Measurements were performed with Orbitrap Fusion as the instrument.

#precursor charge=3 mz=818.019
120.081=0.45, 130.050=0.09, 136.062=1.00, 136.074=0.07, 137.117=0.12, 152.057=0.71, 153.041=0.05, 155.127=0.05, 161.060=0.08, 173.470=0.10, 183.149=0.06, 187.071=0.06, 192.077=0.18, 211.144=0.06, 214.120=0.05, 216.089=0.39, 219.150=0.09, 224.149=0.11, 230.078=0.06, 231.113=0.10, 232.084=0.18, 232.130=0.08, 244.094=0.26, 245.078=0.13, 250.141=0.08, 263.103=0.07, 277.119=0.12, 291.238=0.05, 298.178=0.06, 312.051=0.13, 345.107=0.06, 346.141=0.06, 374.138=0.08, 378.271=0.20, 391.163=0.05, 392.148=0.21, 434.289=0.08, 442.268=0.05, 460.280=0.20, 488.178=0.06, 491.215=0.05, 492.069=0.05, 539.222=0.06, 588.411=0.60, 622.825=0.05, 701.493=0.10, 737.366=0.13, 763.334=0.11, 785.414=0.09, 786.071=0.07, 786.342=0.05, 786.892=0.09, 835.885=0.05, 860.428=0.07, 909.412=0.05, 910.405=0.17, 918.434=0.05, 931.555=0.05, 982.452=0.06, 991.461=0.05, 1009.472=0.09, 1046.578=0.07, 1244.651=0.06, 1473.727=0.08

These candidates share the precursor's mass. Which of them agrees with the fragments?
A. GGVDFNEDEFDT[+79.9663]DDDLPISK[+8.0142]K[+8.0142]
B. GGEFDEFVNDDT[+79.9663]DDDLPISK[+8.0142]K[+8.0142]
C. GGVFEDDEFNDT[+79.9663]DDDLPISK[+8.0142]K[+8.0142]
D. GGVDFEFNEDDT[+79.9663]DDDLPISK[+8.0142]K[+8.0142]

B, that is, GGEFDEFVNDDT[+79.9663]DDDLPISK[+8.0142]K[+8.0142].

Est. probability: 99%
Marked peaks:
y5: 588.411
immonium F: 120.081
b3: 244.094
internal EFD: 392.148
y3: 378.271
y13-H3PO4 2+: 737.366
y1-H2O: 137.117
y6: 701.493
y14-H3PO4 2+: 786.892
internal PISK[+8.0142]: 434.289
internal EFD-H2O: 374.138
y13-H3PO4: 1473.727
y15-H3PO4 2+: 860.428
y9: 1046.578
internal PIS: 298.178
internal FDEF: 539.222
internal NDD: 345.107
y11-H3PO4: 1244.651
y17-H3PO4 2+: 982.452
b5-H2O: 488.178
internal DEFV: 491.215
y1: 155.127
y15 2+: 909.412
b4: 391.163
y8: 931.555
y2: 291.238
y11-H3PO4 2+: 622.825
y13 2+: 786.342
y14 2+: 835.885